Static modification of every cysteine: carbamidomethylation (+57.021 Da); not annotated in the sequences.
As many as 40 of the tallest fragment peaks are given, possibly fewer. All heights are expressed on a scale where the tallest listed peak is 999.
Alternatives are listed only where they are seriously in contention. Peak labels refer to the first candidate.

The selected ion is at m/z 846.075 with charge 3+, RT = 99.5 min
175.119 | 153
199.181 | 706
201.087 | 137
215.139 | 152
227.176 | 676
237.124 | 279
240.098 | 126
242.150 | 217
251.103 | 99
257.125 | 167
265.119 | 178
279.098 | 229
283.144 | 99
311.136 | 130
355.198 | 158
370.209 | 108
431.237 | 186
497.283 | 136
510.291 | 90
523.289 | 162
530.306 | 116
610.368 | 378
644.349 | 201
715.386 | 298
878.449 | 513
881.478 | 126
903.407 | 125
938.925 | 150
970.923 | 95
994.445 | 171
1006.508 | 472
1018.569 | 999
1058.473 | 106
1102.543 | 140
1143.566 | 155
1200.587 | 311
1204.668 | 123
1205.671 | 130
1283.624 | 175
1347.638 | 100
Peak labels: 175.119 y1+ +R, 431.237 y3+ +QQ, 530.306 y4+ +V, 644.349 y5+ +N, 715.386 y6+ +A, 878.449 y7+ +Y, 1006.508 y8+ +Q, 1143.566 y9+ +H, 1200.587 y10+ +G, 970.923 y16++, 227.176 b2+ +IL, 1283.624 y11-CH4SO+, 938.925 y16-CH4SO++, 199.181 a2+, 242.150 int. LQ, 257.125 int. QQ, 370.209 int. LQQ
Match: ILLQQAFDEMM[Oxidation]GHQYANVQQR (80%) / ILLQQAFDEM[Oxidation]MGHQYANVQQR (20%)
The doubt is over which residue is modified.
Protein: Autotransporter beta-domain protein (HMPREF0397_1283, D5RDJ8)
Location: 2043-2063
Protein's organism: Fusobacterium nucleatum
Precursor neutral mass: 2535.203 Da

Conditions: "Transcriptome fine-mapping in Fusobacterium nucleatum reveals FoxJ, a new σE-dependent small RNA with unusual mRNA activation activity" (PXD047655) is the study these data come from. The sample comes from Fusobacterium nucleatum subsp. nucleatum ATCC 23726. Experimental condition: strain: ATCC 23726; material: cells; genome: NZ_CP028109.1. The digestion used trypsin. The peptide ions were fragmented by HCD; the mass spectrometer was Orbitrap Fusion.